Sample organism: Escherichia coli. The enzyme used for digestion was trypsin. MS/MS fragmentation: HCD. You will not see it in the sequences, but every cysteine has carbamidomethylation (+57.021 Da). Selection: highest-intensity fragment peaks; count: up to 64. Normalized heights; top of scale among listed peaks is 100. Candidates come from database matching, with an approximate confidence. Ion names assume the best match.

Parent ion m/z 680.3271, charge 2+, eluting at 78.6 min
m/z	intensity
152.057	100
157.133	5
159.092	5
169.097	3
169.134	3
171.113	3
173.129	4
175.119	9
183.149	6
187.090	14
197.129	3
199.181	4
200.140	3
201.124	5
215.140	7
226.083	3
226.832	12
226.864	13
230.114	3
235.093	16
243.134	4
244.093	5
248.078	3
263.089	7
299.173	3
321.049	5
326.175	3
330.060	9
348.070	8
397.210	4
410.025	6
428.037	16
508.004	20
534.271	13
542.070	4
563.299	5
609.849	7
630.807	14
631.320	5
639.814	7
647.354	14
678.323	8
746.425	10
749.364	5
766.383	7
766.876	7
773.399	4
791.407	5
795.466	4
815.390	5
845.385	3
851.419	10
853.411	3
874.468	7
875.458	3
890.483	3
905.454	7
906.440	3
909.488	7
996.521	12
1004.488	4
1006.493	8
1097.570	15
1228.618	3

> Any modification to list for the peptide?
No, none.

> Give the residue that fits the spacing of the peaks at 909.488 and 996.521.
Gap 87.033: serine (S), residue mass 87.032.

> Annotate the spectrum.
534.271 is y5; 647.354 is y6 +I; 746.425 is y7 +V; 909.488 is y8 +Y; 996.521 is y9 +S; 1097.570 is y10 +T; 1228.618 is y11 +M; 263.089 is b2 +MM; 235.093 is a2

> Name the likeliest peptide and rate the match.
1) MMTSYVIGQAMK - 99%